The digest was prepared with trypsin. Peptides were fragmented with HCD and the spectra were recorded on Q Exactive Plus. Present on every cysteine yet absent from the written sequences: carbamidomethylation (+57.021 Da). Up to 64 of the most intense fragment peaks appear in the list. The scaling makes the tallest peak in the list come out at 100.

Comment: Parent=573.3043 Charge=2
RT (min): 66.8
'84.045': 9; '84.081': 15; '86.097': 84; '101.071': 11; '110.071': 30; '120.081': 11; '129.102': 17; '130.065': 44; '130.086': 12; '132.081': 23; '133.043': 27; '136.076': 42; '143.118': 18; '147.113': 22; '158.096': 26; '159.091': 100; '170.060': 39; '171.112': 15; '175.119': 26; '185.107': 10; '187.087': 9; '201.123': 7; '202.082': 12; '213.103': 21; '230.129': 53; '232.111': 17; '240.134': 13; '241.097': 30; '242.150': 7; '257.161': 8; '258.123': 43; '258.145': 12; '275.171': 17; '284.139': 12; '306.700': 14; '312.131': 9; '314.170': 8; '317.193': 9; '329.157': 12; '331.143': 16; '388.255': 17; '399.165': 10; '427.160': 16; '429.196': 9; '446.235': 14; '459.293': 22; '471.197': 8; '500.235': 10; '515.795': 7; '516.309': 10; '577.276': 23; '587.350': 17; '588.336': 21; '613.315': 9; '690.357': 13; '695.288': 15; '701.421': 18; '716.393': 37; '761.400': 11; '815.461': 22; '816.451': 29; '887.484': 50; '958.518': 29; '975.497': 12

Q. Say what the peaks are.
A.
175.12 y1
516.31 y4
587.35 y5
716.39 y6
815.46 y7
975.50 y8
171.11 b2
331.14 b3
143.12 a2
84.05 imm E-H2O
86.10 imm L/I
133.04 imm C(cam)

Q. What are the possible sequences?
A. VACVEALLDR
Certainty: 95%
Probably co-isolated: WAADLEALQK/2 at m/z 572.80, with y1 147.11, b2 258.12, y2 275.17, y3 388.26, y4 459.29, y5 588.34, y6 701.42, y8 887.48, y9 958.52